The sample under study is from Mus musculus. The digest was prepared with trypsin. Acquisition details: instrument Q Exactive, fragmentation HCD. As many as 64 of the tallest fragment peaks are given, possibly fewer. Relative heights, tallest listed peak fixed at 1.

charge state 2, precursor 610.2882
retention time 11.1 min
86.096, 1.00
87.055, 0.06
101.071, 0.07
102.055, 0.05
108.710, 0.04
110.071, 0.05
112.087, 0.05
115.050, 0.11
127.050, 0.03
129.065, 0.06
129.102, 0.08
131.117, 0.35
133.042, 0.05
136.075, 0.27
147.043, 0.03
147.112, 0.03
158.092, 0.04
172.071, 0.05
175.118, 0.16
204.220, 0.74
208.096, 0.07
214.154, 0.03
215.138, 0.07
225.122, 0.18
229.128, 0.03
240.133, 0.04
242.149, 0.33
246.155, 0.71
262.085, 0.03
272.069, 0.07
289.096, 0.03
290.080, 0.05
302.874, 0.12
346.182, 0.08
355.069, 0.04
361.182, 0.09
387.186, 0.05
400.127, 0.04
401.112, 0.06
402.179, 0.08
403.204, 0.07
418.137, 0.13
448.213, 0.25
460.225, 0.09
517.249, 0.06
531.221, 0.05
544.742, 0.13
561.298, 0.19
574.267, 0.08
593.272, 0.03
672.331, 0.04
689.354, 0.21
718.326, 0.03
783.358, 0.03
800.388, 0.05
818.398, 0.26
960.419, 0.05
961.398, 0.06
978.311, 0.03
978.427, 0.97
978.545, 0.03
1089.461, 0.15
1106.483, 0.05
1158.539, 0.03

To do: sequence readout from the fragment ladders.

From precursor m/z 610.2882 and charge 2+, the neutral mass comes to 1218.562 Da.

From the C-terminus, the y series, with water plus one proton (19.018) as its origin:
y1 175.118: +156.100 = R
y2 246.155: +71.037 = A
y3 361.182: +115.027 = D
y4 448.213: +87.031 = S
y5 561.298: +113.085 = L/I
y6 689.354: +128.056 = Q
y7 818.398: +129.044 = E
y8 978.427: +160.029 = C(+57.02)
y9 1106.483: +128.056 = Q
Delta (MH+ - last y): 113.09 = L/I

b ladder, read from the N-terminal end, beginning with a proton (1.007):
b2 242.149: +241.142 = a gap consistent with L/I + Q
b3 402.179: +160.030 = C(+57.02)
b4 531.221: +129.042 = E

Peptide: IQC[Carbamidomethyl]EQLSDAR | calculated mass: 1218.566 Da. Caveat: nothing in these steps tells L from I.

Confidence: 0.99
Assignments:
175.118  y1
246.155  y2
361.182  y3
448.213  y4
561.298  y5
689.354  y6
818.398  y7
978.427  y8
1106.483  y9
242.149  b2
402.179  b3
531.221  b4
158.092  y1-NH3
229.128  y2-NH3
672.331  y6-NH3
800.388  y7-H2O
960.419  y8-H2O
961.398  y8-NH3
1089.461  y9-NH3
544.742  y9-H2O^2
225.122  b2-NH3
214.154  a2
262.085  internal C[Carbamidomethyl]E-CO
272.069  internal C[Carbamidomethyl]E-H2O
289.096  internal QC[Carbamidomethyl]
290.080  internal C[Carbamidomethyl]E
387.186  internal LSDA
400.127  internal QC[Carbamidomethyl]E-H2O
418.137  internal QC[Carbamidomethyl]E
86.096  immonium L/I
101.071  immonium Q
102.055  immonium E
112.087  immonium R-NH3
133.042  immonium C(cam)